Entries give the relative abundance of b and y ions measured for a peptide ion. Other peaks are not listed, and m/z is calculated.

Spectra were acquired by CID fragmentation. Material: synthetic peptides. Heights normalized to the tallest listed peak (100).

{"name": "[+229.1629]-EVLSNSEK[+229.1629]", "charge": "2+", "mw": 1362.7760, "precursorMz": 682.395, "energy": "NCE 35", "ms2": [
  {"mass": 1005.578, "i": 66, "annotation": "y_7"},
  {"mass": 988.515, "i": 45, "annotation": "b_7"},
  {"mass": 906.509, "i": 92, "annotation": "y_6"},
  {"mass": 859.472, "i": 17, "annotation": "b_6"},
  {"mass": 793.425, "i": 100, "annotation": "y_5"},
  {"mass": 772.440, "i": 20, "annotation": "b_5"},
  {"mass": 706.393, "i": 32, "annotation": "y_4"},
  {"mass": 658.397, "i": 34, "annotation": "b_4"},
  {"mass": 592.350, "i": 31, "annotation": "y_3"},
  {"mass": 571.365, "i": 75, "annotation": "b_3"},
  {"mass": 505.318, "i": 19, "annotation": "y_2"},
  {"mass": 458.281, "i": 72, "annotation": "b_2"},
  {"mass": 453.758, "i": 1, "annotation": "y_6++"},
  {"mass": 376.276, "i": 58, "annotation": "y_1"},
  {"mass": 359.213, "i": 73, "annotation": "b_1"}
]}

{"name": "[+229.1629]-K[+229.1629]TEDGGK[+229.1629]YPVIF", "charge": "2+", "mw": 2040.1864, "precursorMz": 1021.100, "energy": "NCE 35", "ms2": [
  {"mass": 1566.909, "i": 7, "annotation": "b_8"},
  {"mass": 1454.773, "i": 4, "annotation": "y_11"},
  {"mass": 1403.846, "i": 4, "annotation": "b_7"},
  {"mass": 1353.725, "i": 2, "annotation": "y_10"},
  {"mass": 1224.683, "i": 4, "annotation": "y_9"},
  {"mass": 1109.656, "i": 35, "annotation": "y_8"},
  {"mass": 1052.634, "i": 1, "annotation": "y_7"},
  {"mass": 1046.588, "i": 2, "annotation": "b_6"},
  {"mass": 995.613, "i": 2, "annotation": "y_6"},
  {"mass": 989.567, "i": 9, "annotation": "b_5"},
  {"mass": 938.561, "i": 93, "annotation": "b_11++"},
  {"mass": 932.545, "i": 64, "annotation": "b_4"},
  {"mass": 882.019, "i": 100, "annotation": "b_10++"},
  {"mass": 832.485, "i": 16, "annotation": "b_9++"},
  {"mass": 817.518, "i": 7, "annotation": "b_3"},
  {"mass": 783.958, "i": 53, "annotation": "b_8++"},
  {"mass": 727.890, "i": 1, "annotation": "y_11++"},
  {"mass": 702.427, "i": 23, "annotation": "b_7++"},
  {"mass": 688.476, "i": 7, "annotation": "b_2"},
  {"mass": 638.355, "i": 1, "annotation": "y_5"},
  {"mass": 587.428, "i": 7, "annotation": "b_1"},
  {"mass": 475.292, "i": 1, "annotation": "y_4"}
]}

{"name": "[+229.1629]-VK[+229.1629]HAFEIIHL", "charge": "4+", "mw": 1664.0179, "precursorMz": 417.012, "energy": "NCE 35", "ms2": [
  {"mass": 842.477, "i": 2, "annotation": "y_7"},
  {"mass": 771.440, "i": 12, "annotation": "y_6"},
  {"mass": 698.939, "i": 78, "annotation": "b_8++"},
  {"mass": 686.497, "i": 3, "annotation": "b_2"},
  {"mass": 642.397, "i": 100, "annotation": "b_7++"},
  {"mass": 624.372, "i": 54, "annotation": "y_5"},
  {"mass": 585.855, "i": 48, "annotation": "b_6++"},
  {"mass": 521.334, "i": 14, "annotation": "b_5++"},
  {"mass": 511.982, "i": 86, "annotation": "b_9+++"},
  {"mass": 495.329, "i": 25, "annotation": "y_4"},
  {"mass": 490.272, "i": 3, "annotation": "y_8++"},
  {"mass": 466.295, "i": 25, "annotation": "b_8+++"},
  {"mass": 447.800, "i": 79, "annotation": "b_4++"},
  {"mass": 428.601, "i": 76, "annotation": "b_7+++"},
  {"mass": 412.281, "i": 39, "annotation": "b_3++"},
  {"mass": 390.906, "i": 83, "annotation": "b_6+++"},
  {"mass": 386.224, "i": 12, "annotation": "y_6++"},
  {"mass": 382.245, "i": 23, "annotation": "y_3"},
  {"mass": 347.892, "i": 44, "annotation": "b_5+++"},
  {"mass": 343.752, "i": 33, "annotation": "b_2++"},
  {"mass": 329.239, "i": 7, "annotation": "b_1"},
  {"mass": 298.869, "i": 40, "annotation": "b_4+++"},
  {"mass": 275.190, "i": 42, "annotation": "b_3+++"},
  {"mass": 269.161, "i": 19, "annotation": "y_2"},
  {"mass": 248.168, "i": 1, "annotation": "y_4++"},
  {"mass": 132.102, "i": 4, "annotation": "y_1"}
]}

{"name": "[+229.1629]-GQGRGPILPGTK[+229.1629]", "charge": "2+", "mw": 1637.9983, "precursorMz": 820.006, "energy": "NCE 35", "ms2": [
  {"mass": 1263.737, "i": 9, "annotation": "b_11"},
  {"mass": 1224.763, "i": 5, "annotation": "y_10"},
  {"mass": 1162.689, "i": 5, "annotation": "b_10"},
  {"mass": 1011.640, "i": 21, "annotation": "y_8"},
  {"mass": 1008.615, "i": 60, "annotation": "b_8"},
  {"mass": 954.619, "i": 9, "annotation": "y_7"},
  {"mass": 895.531, "i": 14, "annotation": "b_7"},
  {"mass": 782.447, "i": 5, "annotation": "b_6"},
  {"mass": 744.482, "i": 26, "annotation": "y_5"},
  {"mass": 685.394, "i": 7, "annotation": "b_5"},
  {"mass": 632.372, "i": 16, "annotation": "b_11++"},
  {"mass": 631.398, "i": 100, "annotation": "y_4"},
  {"mass": 628.373, "i": 16, "annotation": "b_4"},
  {"mass": 612.885, "i": 5, "annotation": "y_10++"},
  {"mass": 581.848, "i": 2, "annotation": "b_10++"},
  {"mass": 534.345, "i": 5, "annotation": "y_3"},
  {"mass": 477.323, "i": 5, "annotation": "y_2"},
  {"mass": 415.250, "i": 5, "annotation": "b_2"},
  {"mass": 376.276, "i": 14, "annotation": "y_1"}
]}

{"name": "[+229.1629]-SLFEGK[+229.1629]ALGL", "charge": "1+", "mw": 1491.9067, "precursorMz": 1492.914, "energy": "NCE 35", "ms2": [
  {"mass": 1361.819, "i": 53, "annotation": "b_9"},
  {"mass": 1304.798, "i": 100, "annotation": "b_8"},
  {"mass": 1191.714, "i": 86, "annotation": "b_7"},
  {"mass": 1176.719, "i": 12, "annotation": "y_9"},
  {"mass": 1120.677, "i": 74, "annotation": "b_6"},
  {"mass": 1063.635, "i": 14, "annotation": "y_8"},
  {"mass": 916.567, "i": 7, "annotation": "y_7"},
  {"mass": 787.524, "i": 24, "annotation": "y_6"},
  {"mass": 763.419, "i": 3, "annotation": "b_5"},
  {"mass": 730.502, "i": 3, "annotation": "y_5"},
  {"mass": 706.397, "i": 14, "annotation": "b_4"},
  {"mass": 577.355, "i": 3, "annotation": "b_3"}
]}

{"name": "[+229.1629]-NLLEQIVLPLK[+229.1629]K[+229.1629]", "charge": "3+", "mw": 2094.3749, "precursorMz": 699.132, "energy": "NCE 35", "ms2": [
  {"mass": 1268.907, "i": 2, "annotation": "y_7"},
  {"mass": 1155.823, "i": 6, "annotation": "y_6"},
  {"mass": 1152.719, "i": 20, "annotation": "b_8"},
  {"mass": 1056.755, "i": 22, "annotation": "y_5"},
  {"mass": 1039.635, "i": 30, "annotation": "b_7"},
  {"mass": 943.670, "i": 88, "annotation": "y_4"},
  {"mass": 940.567, "i": 34, "annotation": "b_6"},
  {"mass": 876.592, "i": 6, "annotation": "y_11++"},
  {"mass": 860.560, "i": 11, "annotation": "b_11++"},
  {"mass": 846.618, "i": 7, "annotation": "y_3"},
  {"mass": 827.482, "i": 46, "annotation": "b_5"},
  {"mass": 820.050, "i": 16, "annotation": "y_10++"},
  {"mass": 763.508, "i": 11, "annotation": "y_9++"},
  {"mass": 733.534, "i": 9, "annotation": "y_2"},
  {"mass": 634.957, "i": 12, "annotation": "y_7++"},
  {"mass": 578.415, "i": 18, "annotation": "y_6++"},
  {"mass": 570.381, "i": 37, "annotation": "b_3"},
  {"mass": 528.881, "i": 32, "annotation": "y_5++"},
  {"mass": 472.339, "i": 100, "annotation": "y_4++"},
  {"mass": 457.297, "i": 24, "annotation": "b_2"},
  {"mass": 423.812, "i": 2, "annotation": "y_3++"},
  {"mass": 376.276, "i": 29, "annotation": "y_1"},
  {"mass": 367.270, "i": 3, "annotation": "y_2++"},
  {"mass": 344.213, "i": 13, "annotation": "b_1"}
]}

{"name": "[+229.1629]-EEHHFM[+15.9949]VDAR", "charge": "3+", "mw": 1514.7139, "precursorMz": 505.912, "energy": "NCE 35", "ms2": [
  {"mass": 762.373, "i": 3, "annotation": "b_4"},
  {"mass": 754.355, "i": 6, "annotation": "y_6"},
  {"mass": 635.790, "i": 100, "annotation": "b_8++"},
  {"mass": 625.314, "i": 14, "annotation": "b_3"},
  {"mass": 607.287, "i": 4, "annotation": "y_5"},
  {"mass": 579.261, "i": 1, "annotation": "y_9++"},
  {"mass": 578.276, "i": 2, "annotation": "b_7++"},
  {"mass": 528.742, "i": 4, "annotation": "b_6++"},
  {"mass": 514.740, "i": 5, "annotation": "y_8++"},
  {"mass": 488.255, "i": 24, "annotation": "b_2"},
  {"mass": 460.251, "i": 2, "annotation": "y_4"},
  {"mass": 455.224, "i": 7, "annotation": "b_5++"},
  {"mass": 446.211, "i": 19, "annotation": "y_7++"},
  {"mass": 381.690, "i": 10, "annotation": "b_4++"},
  {"mass": 359.213, "i": 3, "annotation": "b_1"},
  {"mass": 246.156, "i": 42, "annotation": "y_2"},
  {"mass": 175.119, "i": 5, "annotation": "y_1"}
]}

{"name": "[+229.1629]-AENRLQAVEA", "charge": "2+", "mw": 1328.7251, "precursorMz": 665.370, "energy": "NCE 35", "ms2": [
  {"mass": 1111.642, "i": 4, "annotation": "b_8"},
  {"mass": 1029.532, "i": 5, "annotation": "y_9"},
  {"mass": 1012.574, "i": 4, "annotation": "b_7"},
  {"mass": 941.537, "i": 4, "annotation": "b_6"},
  {"mass": 900.490, "i": 17, "annotation": "y_8"},
  {"mass": 813.478, "i": 2, "annotation": "b_5"},
  {"mass": 786.447, "i": 2, "annotation": "y_7"},
  {"mass": 700.394, "i": 3, "annotation": "b_4"},
  {"mass": 630.346, "i": 21, "annotation": "y_6"},
  {"mass": 620.846, "i": 100, "annotation": "b_9++"},
  {"mass": 556.325, "i": 48, "annotation": "b_8++"},
  {"mass": 544.293, "i": 4, "annotation": "b_3"},
  {"mass": 517.262, "i": 2, "annotation": "y_5"},
  {"mass": 515.270, "i": 2, "annotation": "y_9++"},
  {"mass": 506.790, "i": 28, "annotation": "b_7++"},
  {"mass": 471.272, "i": 15, "annotation": "b_6++"},
  {"mass": 430.250, "i": 13, "annotation": "b_2"},
  {"mass": 407.243, "i": 3, "annotation": "b_5++"},
  {"mass": 393.727, "i": 2, "annotation": "y_7++"},
  {"mass": 301.207, "i": 6, "annotation": "b_1"}
]}

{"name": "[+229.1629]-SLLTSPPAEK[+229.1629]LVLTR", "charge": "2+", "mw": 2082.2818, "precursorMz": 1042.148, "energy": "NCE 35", "ms2": [
  {"mass": 1909.177, "i": 4, "annotation": "b_14"},
  {"mass": 1808.130, "i": 2, "annotation": "b_13"},
  {"mass": 1767.094, "i": 6, "annotation": "y_14"},
  {"mass": 1695.046, "i": 3, "annotation": "b_12"},
  {"mass": 1654.010, "i": 13, "annotation": "y_13"},
  {"mass": 1595.977, "i": 3, "annotation": "b_11"},
  {"mass": 1540.926, "i": 35, "annotation": "y_12"},
  {"mass": 1482.893, "i": 2, "annotation": "b_10"},
  {"mass": 1439.878, "i": 35, "annotation": "y_11"},
  {"mass": 1352.846, "i": 100, "annotation": "y_10"},
  {"mass": 1255.794, "i": 13, "annotation": "y_9"},
  {"mass": 1158.741, "i": 2, "annotation": "y_8"},
  {"mass": 1125.635, "i": 6, "annotation": "b_9"},
  {"mass": 1087.704, "i": 2, "annotation": "y_7"},
  {"mass": 996.593, "i": 3, "annotation": "b_8"},
  {"mass": 958.661, "i": 14, "annotation": "y_6"},
  {"mass": 955.092, "i": 5, "annotation": "b_14++"},
  {"mass": 904.568, "i": 8, "annotation": "b_13++"},
  {"mass": 884.051, "i": 6, "annotation": "y_14++"},
  {"mass": 848.026, "i": 8, "annotation": "b_12++"},
  {"mass": 828.503, "i": 2, "annotation": "b_6"},
  {"mass": 827.509, "i": 3, "annotation": "y_13++"},
  {"mass": 798.492, "i": 11, "annotation": "b_11++"},
  {"mass": 770.967, "i": 4, "annotation": "y_12++"},
  {"mass": 741.950, "i": 3, "annotation": "b_10++"},
  {"mass": 731.450, "i": 35, "annotation": "b_5"},
  {"mass": 720.443, "i": 5, "annotation": "y_11++"},
  {"mass": 676.927, "i": 14, "annotation": "y_10++"},
  {"mass": 644.418, "i": 24, "annotation": "b_4"},
  {"mass": 628.400, "i": 2, "annotation": "y_9++"},
  {"mass": 601.403, "i": 4, "annotation": "y_5"},
  {"mass": 544.355, "i": 3, "annotation": "y_7++"},
  {"mass": 543.370, "i": 27, "annotation": "b_3"},
  {"mass": 488.319, "i": 2, "annotation": "y_4"},
  {"mass": 430.286, "i": 20, "annotation": "b_2"},
  {"mass": 389.251, "i": 2, "annotation": "y_3"},
  {"mass": 317.202, "i": 7, "annotation": "b_1"}
]}

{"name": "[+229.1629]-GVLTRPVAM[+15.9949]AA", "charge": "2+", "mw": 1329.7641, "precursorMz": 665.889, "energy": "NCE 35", "ms2": [
  {"mass": 1170.687, "i": 1, "annotation": "b_9"},
  {"mass": 1044.587, "i": 8, "annotation": "y_10"},
  {"mass": 1023.651, "i": 9, "annotation": "b_8"},
  {"mass": 952.614, "i": 7, "annotation": "b_7"},
  {"mass": 945.519, "i": 32, "annotation": "y_9"},
  {"mass": 853.546, "i": 1, "annotation": "b_6"},
  {"mass": 832.435, "i": 20, "annotation": "y_8"},
  {"mass": 756.493, "i": 37, "annotation": "b_5"},
  {"mass": 731.387, "i": 8, "annotation": "y_7"},
  {"mass": 621.366, "i": 63, "annotation": "b_10++"},
  {"mass": 600.392, "i": 24, "annotation": "b_4"},
  {"mass": 585.847, "i": 100, "annotation": "b_9++"},
  {"mass": 575.286, "i": 47, "annotation": "y_6"},
  {"mass": 522.797, "i": 2, "annotation": "y_10++"},
  {"mass": 512.329, "i": 21, "annotation": "b_8++"},
  {"mass": 499.344, "i": 36, "annotation": "b_3"},
  {"mass": 478.233, "i": 3, "annotation": "y_5"},
  {"mass": 476.811, "i": 14, "annotation": "b_7++"},
  {"mass": 473.263, "i": 3, "annotation": "y_9++"},
  {"mass": 427.276, "i": 2, "annotation": "b_6++"},
  {"mass": 416.721, "i": 1, "annotation": "y_8++"},
  {"mass": 386.260, "i": 39, "annotation": "b_2"},
  {"mass": 379.165, "i": 16, "annotation": "y_4"},
  {"mass": 366.197, "i": 2, "annotation": "y_7++"},
  {"mass": 308.127, "i": 6, "annotation": "y_3"},
  {"mass": 287.192, "i": 18, "annotation": "b_1"}
]}

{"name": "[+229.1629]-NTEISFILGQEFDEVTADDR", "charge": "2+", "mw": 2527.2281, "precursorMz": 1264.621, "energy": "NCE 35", "ms2": [
  {"mass": 1954.939, "i": 12, "annotation": "y_17"},
  {"mass": 1951.985, "i": 12, "annotation": "b_15"},
  {"mass": 1852.917, "i": 24, "annotation": "b_14"},
  {"mass": 1841.855, "i": 62, "annotation": "y_16"},
  {"mass": 1754.823, "i": 15, "annotation": "y_15"},
  {"mass": 1723.874, "i": 59, "annotation": "b_13"},
  {"mass": 1608.847, "i": 47, "annotation": "b_12"},
  {"mass": 1607.755, "i": 38, "annotation": "y_14"},
  {"mass": 1494.671, "i": 68, "annotation": "y_13"},
  {"mass": 1461.779, "i": 18, "annotation": "b_11"},
  {"mass": 1381.587, "i": 76, "annotation": "y_12"},
  {"mass": 1332.736, "i": 9, "annotation": "b_10"},
  {"mass": 1324.565, "i": 12, "annotation": "y_11"},
  {"mass": 1204.677, "i": 56, "annotation": "b_9"},
  {"mass": 1196.507, "i": 21, "annotation": "y_10"},
  {"mass": 1147.656, "i": 100, "annotation": "b_8"},
  {"mass": 1067.464, "i": 18, "annotation": "y_9"},
  {"mass": 1042.495, "i": 15, "annotation": "y_18++"},
  {"mass": 1034.572, "i": 88, "annotation": "b_7"},
  {"mass": 921.488, "i": 47, "annotation": "b_6"},
  {"mass": 920.396, "i": 24, "annotation": "y_8"},
  {"mass": 805.369, "i": 74, "annotation": "y_7"},
  {"mass": 774.419, "i": 41, "annotation": "b_5"},
  {"mass": 691.297, "i": 12, "annotation": "y_12++"},
  {"mass": 687.387, "i": 71, "annotation": "b_4"},
  {"mass": 676.326, "i": 21, "annotation": "y_6"},
  {"mass": 577.258, "i": 21, "annotation": "y_5"},
  {"mass": 574.303, "i": 68, "annotation": "b_3"},
  {"mass": 476.210, "i": 3, "annotation": "y_4"},
  {"mass": 445.261, "i": 12, "annotation": "b_2"}
]}